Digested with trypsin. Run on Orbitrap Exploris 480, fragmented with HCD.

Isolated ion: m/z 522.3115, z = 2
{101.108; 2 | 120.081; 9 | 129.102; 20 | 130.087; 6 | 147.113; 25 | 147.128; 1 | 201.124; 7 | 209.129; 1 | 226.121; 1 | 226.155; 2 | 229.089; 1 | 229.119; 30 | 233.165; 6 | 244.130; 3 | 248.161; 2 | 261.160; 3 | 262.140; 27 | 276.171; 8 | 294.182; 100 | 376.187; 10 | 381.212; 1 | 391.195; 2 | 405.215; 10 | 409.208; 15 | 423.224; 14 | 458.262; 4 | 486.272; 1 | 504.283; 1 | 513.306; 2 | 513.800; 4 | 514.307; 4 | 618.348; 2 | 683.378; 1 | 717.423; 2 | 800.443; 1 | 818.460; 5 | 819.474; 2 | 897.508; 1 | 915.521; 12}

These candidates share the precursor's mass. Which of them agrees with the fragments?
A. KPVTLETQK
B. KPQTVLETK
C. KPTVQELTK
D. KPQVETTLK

Answer: C
Counting the matched b and y ions gives 7 for A, 7 for B, 10 for C and 7 for D.

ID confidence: 0.99
Labelled peaks:
m/z 101.108: a1
m/z 129.102: y1-18
m/z 130.087: y1-17
m/z 147.113: y1
m/z 209.129: b2-17
m/z 226.155: b2
m/z 248.161: y2
m/z 458.262: y8^2
m/z 513.306: parent-18^2
m/z 513.800: parent-17^2
m/z 618.348: y5
m/z 683.378: b6
m/z 717.423: y6
m/z 800.443: y7-18
m/z 818.460: y7
m/z 897.508: b8
m/z 915.521: y8